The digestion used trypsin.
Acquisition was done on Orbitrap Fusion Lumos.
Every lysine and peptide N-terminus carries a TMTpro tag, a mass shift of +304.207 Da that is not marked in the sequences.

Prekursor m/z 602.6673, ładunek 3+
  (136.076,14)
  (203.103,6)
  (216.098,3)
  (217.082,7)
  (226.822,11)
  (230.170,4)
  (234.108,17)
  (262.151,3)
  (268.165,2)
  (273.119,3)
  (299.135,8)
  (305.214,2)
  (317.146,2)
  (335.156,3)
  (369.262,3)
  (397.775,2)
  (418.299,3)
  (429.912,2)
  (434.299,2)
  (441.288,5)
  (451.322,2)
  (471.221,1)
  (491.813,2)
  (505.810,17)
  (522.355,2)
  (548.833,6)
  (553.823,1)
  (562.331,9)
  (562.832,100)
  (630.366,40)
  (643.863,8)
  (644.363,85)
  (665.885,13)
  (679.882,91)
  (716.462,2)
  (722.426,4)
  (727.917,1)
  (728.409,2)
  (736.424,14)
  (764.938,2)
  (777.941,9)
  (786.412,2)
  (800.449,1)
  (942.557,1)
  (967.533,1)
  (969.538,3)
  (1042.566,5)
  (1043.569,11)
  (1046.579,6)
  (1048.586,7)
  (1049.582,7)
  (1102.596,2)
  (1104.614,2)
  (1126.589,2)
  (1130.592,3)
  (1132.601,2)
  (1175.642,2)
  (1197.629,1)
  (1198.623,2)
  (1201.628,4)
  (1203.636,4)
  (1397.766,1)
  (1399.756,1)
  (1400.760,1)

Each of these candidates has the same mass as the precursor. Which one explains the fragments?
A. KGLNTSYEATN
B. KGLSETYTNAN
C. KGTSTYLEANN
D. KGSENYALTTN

KGSENYALTTN, option D.

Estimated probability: 99%
Assigned peaks: immonium Y at 136.076, int TT at 203.103, y2-18 at 216.098, y2-17 at 217.082, y2 at 234.108, cleaved tag at 305.214, y3-18 at 317.146, y3 at 335.156, b1(2+) at 369.262, b2(2+) at 397.775, b3(2+) at 441.288, b4(2+) at 505.810, b5-18(2+) at 553.823, b5(2+) at 562.832, b6(2+) at 644.363, b7(2+) at 679.882, b8-17(2+) at 727.917, b8(2+) at 736.424, b9-18(2+) at 777.941